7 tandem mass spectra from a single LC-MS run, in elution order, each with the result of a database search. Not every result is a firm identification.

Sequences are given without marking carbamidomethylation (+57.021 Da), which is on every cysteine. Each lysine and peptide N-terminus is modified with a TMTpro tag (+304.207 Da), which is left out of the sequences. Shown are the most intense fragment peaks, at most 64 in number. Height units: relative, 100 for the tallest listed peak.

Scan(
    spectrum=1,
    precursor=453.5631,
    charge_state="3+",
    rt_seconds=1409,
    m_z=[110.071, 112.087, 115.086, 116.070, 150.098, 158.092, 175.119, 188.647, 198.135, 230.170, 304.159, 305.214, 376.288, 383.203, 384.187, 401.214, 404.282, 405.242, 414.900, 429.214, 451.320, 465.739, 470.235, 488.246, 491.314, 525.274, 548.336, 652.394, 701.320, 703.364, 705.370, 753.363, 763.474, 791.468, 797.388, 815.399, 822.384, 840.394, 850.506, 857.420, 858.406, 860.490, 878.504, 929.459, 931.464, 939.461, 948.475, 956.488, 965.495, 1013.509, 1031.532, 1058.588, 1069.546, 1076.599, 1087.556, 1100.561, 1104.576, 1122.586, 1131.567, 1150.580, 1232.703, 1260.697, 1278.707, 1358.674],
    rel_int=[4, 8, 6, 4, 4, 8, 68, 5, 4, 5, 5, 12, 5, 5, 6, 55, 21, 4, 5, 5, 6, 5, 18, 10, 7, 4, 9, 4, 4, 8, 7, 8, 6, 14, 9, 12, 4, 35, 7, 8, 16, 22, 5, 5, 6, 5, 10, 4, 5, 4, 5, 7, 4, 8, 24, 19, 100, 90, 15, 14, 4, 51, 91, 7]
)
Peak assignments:
  175.119 y1
  304.159 y2
  401.214 y3
  404.282 b1
  491.314 b2
  548.336 b3
  791.468 b5
  158.092 y1-NH3
  383.203 y3-H2O
  384.187 y3-NH3
  470.235 y4-H3PO4
  857.420 y8-H3PO4
  429.214 y8-H3PO4^2
  860.490 b6-H3PO4
  376.288 a1
  763.474 a5
  1358.674 precursor
  112.087 imm R-NH3
  305.214 intact tag
ID: VSGSRS(+79.97)PER, 0.95
PTMs: phosphorylation on S6 | Formula: C46[13C]7H93N16[15N]2O21P | Calculated mass: 1357.6676 Da | Backbone bonds with an ion: 7 of 8 | From protein: NF-kappa-B-activating protein (Nkap, Q9D0F4)

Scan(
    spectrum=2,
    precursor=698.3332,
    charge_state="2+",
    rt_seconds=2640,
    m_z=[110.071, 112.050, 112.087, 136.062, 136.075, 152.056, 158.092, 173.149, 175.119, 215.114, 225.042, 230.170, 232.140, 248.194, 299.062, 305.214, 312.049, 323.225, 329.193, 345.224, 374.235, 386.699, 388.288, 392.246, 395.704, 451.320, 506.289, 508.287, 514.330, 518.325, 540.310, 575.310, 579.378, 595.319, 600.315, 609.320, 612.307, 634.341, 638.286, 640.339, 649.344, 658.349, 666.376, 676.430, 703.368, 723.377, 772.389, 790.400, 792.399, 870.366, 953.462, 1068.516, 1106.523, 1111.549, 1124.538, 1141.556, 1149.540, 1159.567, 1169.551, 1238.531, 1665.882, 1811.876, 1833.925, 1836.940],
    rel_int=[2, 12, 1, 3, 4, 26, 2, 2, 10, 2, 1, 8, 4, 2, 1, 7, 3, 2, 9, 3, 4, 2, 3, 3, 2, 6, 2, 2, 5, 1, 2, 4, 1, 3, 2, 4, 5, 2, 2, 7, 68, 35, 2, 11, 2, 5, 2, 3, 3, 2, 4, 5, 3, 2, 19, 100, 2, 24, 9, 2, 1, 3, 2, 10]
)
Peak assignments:
  175.119 y1
  232.140 y2
  345.224 y3
  508.287 y4
  595.319 y5
  723.377 y6
  392.246 b1
  506.289 b2
  158.092 y1-NH3
  215.114 y2-NH3
  792.399 y7-H3PO4
  575.310 b3-H3PO4
  703.368 b4-H3PO4
  790.400 b5-H3PO4
  870.366 b5-H2O
  953.462 b6-H3PO4
  649.344 precursor-H3PO4^2
  112.087 imm R-NH3
  136.075 imm Y
  305.214 intact tag
ID: SNS(+79.97)QSYIGR, 0.99
PTMs: phosphorylation on S3 | Formula: C49[13C]7H92N15[15N]2O22P | Calculated mass: 1394.6516 Da | Backbone bonds with an ion: 8 of 8 | From protein: Serine/threonine-protein kinase D1 (Prkd1, Q62101)

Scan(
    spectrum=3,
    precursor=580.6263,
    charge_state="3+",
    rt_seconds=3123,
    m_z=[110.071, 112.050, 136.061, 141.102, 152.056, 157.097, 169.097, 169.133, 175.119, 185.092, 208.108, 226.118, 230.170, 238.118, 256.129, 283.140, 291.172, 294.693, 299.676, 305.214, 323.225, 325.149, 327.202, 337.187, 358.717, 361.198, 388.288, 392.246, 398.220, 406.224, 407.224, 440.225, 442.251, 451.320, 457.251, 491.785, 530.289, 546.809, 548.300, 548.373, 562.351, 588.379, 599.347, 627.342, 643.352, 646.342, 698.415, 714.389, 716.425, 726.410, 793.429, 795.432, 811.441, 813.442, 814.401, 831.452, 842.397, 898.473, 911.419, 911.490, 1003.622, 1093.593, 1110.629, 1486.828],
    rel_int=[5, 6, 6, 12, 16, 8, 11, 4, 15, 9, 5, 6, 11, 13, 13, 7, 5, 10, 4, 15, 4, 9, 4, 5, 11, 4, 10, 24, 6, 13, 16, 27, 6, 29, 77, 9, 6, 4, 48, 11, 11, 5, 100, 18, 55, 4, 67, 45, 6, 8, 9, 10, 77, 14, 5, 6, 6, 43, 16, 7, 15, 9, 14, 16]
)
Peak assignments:
  175.119 y1
  457.251 y4
  643.352 y6
  714.389 y7
  811.441 y8
  406.224 y8^2
  898.473 y9
  392.246 b1
  842.397 b5
  440.225 y4-NH3
  793.429 y8-H2O
  548.300 b3-H3PO4
  831.452 b6-H3PO4
  911.419 b6-H2O
  814.401 a5
  141.102 int. PA-CO
  157.097 int. SP-CO
  169.097 int. PA
  185.092 int. SP
  238.118 int. SPA-H2O
  256.129 int. SPA
  283.140 int. PGQ
  305.214 intact tag
ID: SSS(+79.97)PVSPASVPGQR, 0.75; SS(+79.97)SPVSPASVPGQR, 0.20
From protein: Probable E3 ubiquitin-protein ligase IRF2BPL (Irf2bpl, Q8K3X4)

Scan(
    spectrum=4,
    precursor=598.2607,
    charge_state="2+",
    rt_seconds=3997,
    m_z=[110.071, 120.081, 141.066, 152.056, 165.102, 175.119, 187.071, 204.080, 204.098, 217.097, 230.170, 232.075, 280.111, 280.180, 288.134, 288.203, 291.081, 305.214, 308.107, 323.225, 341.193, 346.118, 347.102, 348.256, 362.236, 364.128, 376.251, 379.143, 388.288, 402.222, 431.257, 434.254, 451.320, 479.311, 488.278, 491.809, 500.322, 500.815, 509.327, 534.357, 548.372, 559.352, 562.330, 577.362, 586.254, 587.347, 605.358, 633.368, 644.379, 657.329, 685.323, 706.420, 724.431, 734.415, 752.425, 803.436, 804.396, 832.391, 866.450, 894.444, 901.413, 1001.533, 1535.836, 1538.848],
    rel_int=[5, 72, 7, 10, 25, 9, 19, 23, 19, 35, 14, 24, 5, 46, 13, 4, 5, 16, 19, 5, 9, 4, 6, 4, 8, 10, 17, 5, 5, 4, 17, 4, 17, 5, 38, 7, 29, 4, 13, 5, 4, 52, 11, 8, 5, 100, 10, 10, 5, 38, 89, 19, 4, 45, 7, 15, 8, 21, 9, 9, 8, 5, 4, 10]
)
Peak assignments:
  204.098 y2
  364.128 y3
  362.236 b1
  586.254 b3
  685.323 b4
  832.391 b5
  187.071 y2-NH3
  346.118 y3-H2O
  347.102 y3-NH3
  431.257 b2-H3PO4
  488.278 b3-H3PO4
  587.347 b4-H3PO4
  734.415 b5-H3PO4
  894.444 b6-H3PO4
  657.329 a4
  804.396 a5
  204.080 int. CA-CO
  232.075 int. CA
  280.111 int. FC-CO
  308.107 int. FC
  379.143 int. FCA
  120.081 imm F
  305.214 intact tag
ID: GS(+79.97)GVFCAN, 0.99
PTMs: phosphorylation on S2 | Formula: C41[13C]7H76N11[15N]2O18PS | Calculated mass: 1194.5065 Da | Backbone bonds with an ion: 5 of 7 | From protein: Zinc finger transcription factor Trps1 (Trps1, Q925H1)

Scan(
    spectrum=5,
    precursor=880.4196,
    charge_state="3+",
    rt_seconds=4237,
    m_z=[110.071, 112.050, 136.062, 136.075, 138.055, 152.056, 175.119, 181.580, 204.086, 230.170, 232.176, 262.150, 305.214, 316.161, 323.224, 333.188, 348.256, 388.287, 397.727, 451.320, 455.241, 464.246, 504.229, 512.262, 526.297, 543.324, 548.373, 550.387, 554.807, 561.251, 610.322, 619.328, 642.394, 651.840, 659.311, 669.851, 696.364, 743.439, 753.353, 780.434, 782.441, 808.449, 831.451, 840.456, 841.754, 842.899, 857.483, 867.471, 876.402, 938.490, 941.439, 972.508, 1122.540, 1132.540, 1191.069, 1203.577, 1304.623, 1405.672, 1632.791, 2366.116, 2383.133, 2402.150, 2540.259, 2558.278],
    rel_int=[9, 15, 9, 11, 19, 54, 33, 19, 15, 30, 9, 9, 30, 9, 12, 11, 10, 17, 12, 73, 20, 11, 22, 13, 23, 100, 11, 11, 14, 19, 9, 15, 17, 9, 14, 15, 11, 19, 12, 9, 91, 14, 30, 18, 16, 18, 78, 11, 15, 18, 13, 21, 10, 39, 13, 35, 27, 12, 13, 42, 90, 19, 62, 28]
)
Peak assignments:
  175.119 y1
  941.439 y9
  780.434 b5
  867.471 b6
  1304.623 y13-NH3
  2366.116 b22-H3PO4
  110.071 imm H
  305.214 intact tag
ID: SLSSTSS(+79.97)SVPTHAAHSGDATTPR isolated at M+1, 0.25; SSSDHHFSQTVGSASPSM(+15.99)ARSR, 0.15; SLSSTSSS(+79.97)VPTHAAHSGDATTPR isolated at M+1, 0.15

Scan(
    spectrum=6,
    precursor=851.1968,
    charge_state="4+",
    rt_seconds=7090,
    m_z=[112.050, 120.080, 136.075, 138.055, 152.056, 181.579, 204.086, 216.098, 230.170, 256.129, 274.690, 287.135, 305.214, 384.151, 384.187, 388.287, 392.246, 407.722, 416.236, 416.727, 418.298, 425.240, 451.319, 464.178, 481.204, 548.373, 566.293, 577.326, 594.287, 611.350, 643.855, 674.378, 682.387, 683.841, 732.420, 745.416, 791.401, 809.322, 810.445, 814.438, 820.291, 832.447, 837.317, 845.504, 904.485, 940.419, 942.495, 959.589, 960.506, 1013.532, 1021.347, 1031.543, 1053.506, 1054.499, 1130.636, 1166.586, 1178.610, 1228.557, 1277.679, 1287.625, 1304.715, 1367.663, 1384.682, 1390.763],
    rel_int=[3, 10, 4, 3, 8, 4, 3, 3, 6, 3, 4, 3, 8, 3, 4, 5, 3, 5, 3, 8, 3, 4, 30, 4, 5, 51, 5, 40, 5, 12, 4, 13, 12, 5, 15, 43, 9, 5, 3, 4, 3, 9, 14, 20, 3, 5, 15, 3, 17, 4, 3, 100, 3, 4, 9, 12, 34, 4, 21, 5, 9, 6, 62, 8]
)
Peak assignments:
  451.319 y1
  548.373 y2
  274.690 y2^2
  791.401 y3
  904.485 y4
  1287.625 y8
  1384.682 y9
  392.246 b1
  577.326 b3
  674.378 b4
  745.416 b5
  832.447 b6
  960.506 b7
  1031.543 b8
  1178.610 b9
  1277.679 b10
  1390.763 b11
  1367.663 y9-NH3
  683.841 y9-H2O^2
  814.438 b6-H2O
  942.495 b7-H2O
  1013.532 b8-H2O
  216.098 int. SQ
  256.129 int. PAS
  287.135 int. ASQ
  384.151 int. PDGN
  384.187 int. PASQ
  481.204 int. PPDGN
  594.287 int. PPDGNL
  120.080 imm F
  136.075 imm Y
  305.214 intact tag
ID: SANPASQAFVLVDASAALPPDGNLY(+79.97)PK, 0.99
PTMs: phosphorylation on Y25 | Formula: C138[13C]14H240N33[15N]4O48P | Calculated mass: 3400.7565 Da | Backbone bonds with an ion: 16 of 26 | From protein: Syntenin-1 (Sdcbp, O08992)

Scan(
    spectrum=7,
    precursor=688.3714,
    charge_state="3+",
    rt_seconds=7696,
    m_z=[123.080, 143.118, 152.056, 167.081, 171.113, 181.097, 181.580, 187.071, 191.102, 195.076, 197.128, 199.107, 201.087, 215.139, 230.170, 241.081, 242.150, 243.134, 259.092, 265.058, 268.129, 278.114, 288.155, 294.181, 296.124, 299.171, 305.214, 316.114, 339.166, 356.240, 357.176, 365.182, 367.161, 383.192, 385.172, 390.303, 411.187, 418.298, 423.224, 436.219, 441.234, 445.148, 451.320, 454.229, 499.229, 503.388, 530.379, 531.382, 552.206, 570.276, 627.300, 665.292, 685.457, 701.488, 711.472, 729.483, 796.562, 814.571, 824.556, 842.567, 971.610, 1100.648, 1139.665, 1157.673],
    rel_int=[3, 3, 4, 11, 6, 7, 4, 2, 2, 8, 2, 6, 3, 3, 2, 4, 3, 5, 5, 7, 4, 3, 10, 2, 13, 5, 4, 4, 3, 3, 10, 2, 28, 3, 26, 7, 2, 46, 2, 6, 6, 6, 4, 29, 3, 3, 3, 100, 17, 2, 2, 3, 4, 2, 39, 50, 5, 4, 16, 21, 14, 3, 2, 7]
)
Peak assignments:
  191.102 y2
  288.155 y3
  552.206 y5
  665.292 y6
  418.298 b1
  531.382 b2
  729.483 b4
  842.567 b5
  971.610 b6
  1100.648 b7
  1157.673 b8
  357.176 y4-H3PO4
  454.229 y5-H3PO4
  711.472 b4-H2O
  824.556 b5-H2O
  1139.665 b8-H2O
  390.303 a1
  503.388 a2
  701.488 a4
  814.571 a5
  143.118 int. GL-CO
  171.113 int. GL
  181.097 int. PT-H2O
  187.071 int. EG
  197.128 int. TL-H2O
  199.107 int. PT
  215.139 int. TL
  241.081 int. EE-H2O
  242.150 int. LQ
  243.134 int. LE
  259.092 int. EE
  265.058 int. PS(+79.97)
  299.171 int. GLQ
  316.114 int. EEG
  441.234 int. PTLE
  570.276 int. PTLEE
  627.300 int. PTLEEG
  305.214 intact tag
ID: IIPTLEEGLQLPS(+79.97)PTA, 0.99
PTMs: phosphorylation on S13 | Formula: C84[13C]7H153N18[15N]2O31P | Calculated mass: 2062.0924 Da | Backbone bonds with an ion: 11 of 15 | From protein: Heterogeneous nuclear ribonucleoprotein K (Hnrnpk, P61979)

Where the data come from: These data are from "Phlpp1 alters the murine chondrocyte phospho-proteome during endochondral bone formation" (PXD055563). Organism of origin: Mus musculus. Digestion protease: trypsin. What were the spectra measured on? Orbitrap Fusion Lumos.